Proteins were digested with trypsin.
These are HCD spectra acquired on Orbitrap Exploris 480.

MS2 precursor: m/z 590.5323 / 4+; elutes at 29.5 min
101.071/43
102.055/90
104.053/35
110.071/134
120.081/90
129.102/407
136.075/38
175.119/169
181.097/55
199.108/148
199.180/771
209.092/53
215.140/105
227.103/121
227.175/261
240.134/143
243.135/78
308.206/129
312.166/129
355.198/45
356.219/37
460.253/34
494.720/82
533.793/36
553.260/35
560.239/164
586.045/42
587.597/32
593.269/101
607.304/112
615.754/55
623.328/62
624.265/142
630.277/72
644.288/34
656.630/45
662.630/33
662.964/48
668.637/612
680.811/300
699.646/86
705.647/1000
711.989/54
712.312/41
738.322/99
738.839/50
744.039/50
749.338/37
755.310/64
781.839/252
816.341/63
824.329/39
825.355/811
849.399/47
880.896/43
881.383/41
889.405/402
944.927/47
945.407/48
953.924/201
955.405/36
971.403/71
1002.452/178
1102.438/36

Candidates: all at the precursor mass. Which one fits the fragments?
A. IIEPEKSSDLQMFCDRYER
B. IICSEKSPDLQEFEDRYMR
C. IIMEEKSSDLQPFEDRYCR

Option A: IIEPEKSSDLQMFCDRYER. The matched b and y ions number 18 for A, 3 for B and 5 for C.

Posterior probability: 99%
Peak assignments:
* 101.071 = imm. Q
* 102.055 = imm. E
* 104.053 = imm. M
* 120.081 = imm. F
* 136.075 = imm. Y
* 175.119 = y1
* 199.108 = int(EP-CO)
* 199.180 = a2
* 209.092 = int(EP-H2O)
* 215.140 = int(IE-CO)
* 227.103 = int(EP)
* 227.175 = b2
* 243.135 = int(IE)
* 312.166 = y4++
* 355.198 = int(PEK)
* 356.219 = b3
* 494.720 = y7++
* 560.239 = y8++
* 593.269 = y14+++
* 615.754 = y9-NH3++
* 623.328 = y4
* 624.265 = y9++
* 644.288 = int(PEKSSD)
* 668.637 = y16+++
* 680.811 = y10++
* 738.322 = y11++
* 749.338 = y18+++
* 781.839 = y12++
* 824.329 = y6-NH3
* 825.355 = y13++
* 880.896 = y14-NH3++
* 889.405 = y14++
* 944.927 = y15-H2O++
* 945.407 = y15-NH3++
* 953.924 = y15++
* 971.403 = y7-NH3
* 1002.452 = y16++
* 1102.438 = y8-NH3